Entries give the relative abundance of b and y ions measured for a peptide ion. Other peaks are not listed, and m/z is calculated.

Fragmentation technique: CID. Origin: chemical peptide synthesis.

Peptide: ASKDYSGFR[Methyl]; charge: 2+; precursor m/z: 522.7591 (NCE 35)
(189.135, 60) y1
(287.171, 60) b3
(336.203, 30) y2
(379.677, 10) y6^2+
(393.224, 130) y3
(402.198, 250) b4
(428.695, 10) b8^2+
(443.725, 929) y7^2+
(480.257, 320) y4
(487.241, 360) y8^2+
(565.262, 130) b5
(643.320, 559) y5
(652.294, 50) b6
(758.347, 999) y6
(856.384, 50) b8
(886.442, 70) y7

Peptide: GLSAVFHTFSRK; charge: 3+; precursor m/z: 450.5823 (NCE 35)
(171.113, 90) b2
(258.145, 20) b3
(388.214, 280) y6^2+
(428.250, 20) b5
(461.748, 100) y7^2+
(511.283, 150) y8^2+
(537.314, 10) y4
(546.801, 120) y9^2+
(590.317, 999) y10^2+
(602.317, 20) b11^2+

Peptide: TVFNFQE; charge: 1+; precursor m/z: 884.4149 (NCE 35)
(276.119, 90) y2
(348.192, 22) b3
(423.187, 157) y3
(462.235, 157) b4
(537.230, 427) y4
(609.303, 797) b5
(684.299, 999) y5
(737.362, 494) b6

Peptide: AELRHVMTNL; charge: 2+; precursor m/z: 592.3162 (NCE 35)
(201.087, 10) b2
(246.145, 50) y2
(314.171, 30) b3
(347.193, 90) y3
(353.703, 30) b6^2+
(419.224, 60) b7^2+
(435.734, 20) y7^2+
(470.272, 110) b4
(478.233, 80) y4
(492.276, 120) y8^2+
(526.769, 999) b9^2+
(556.798, 20) y9^2+
(577.301, 20) y5
(607.331, 50) b5
(706.399, 200) b6
(714.360, 30) y6
(837.440, 220) b7
(870.461, 20) y7
(938.488, 80) b8
(983.545, 20) y8

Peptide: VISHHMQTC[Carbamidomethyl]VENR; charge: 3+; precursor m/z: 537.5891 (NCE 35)
(213.160, 50) b2
(289.162, 50) y2
(339.155, 10) y5^2+
(389.679, 10) y6^2+
(417.208, 70) b7^2+
(418.204, 60) y3
(437.251, 20) b4
(453.709, 20) y7^2+
(467.732, 40) b8^2+
(517.273, 80) y4
(519.229, 60) y8^2+
(547.747, 30) b9^2+
(574.310, 30) b5
(587.758, 70) y9^2+
(597.281, 30) b10^2+
(656.288, 50) y10^2+
(661.803, 60) b11^2+
(677.304, 70) y5
(699.804, 999) y11^2+
(705.350, 30) b6
(756.346, 100) y12^2+
(778.351, 80) y6
(833.409, 20) b7
(906.410, 10) y7
(1037.450, 10) y8
(1174.509, 20) y9

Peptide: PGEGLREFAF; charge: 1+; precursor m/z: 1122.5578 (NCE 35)
(341.146, 10) b4
(454.230, 30) b5
(610.331, 150) b6
(669.336, 30) y5
(739.373, 110) b7
(782.420, 30) y6
(839.441, 999) y7
(886.442, 60) b8
(957.479, 250) b9
(968.484, 70) y8
(1025.505, 60) y9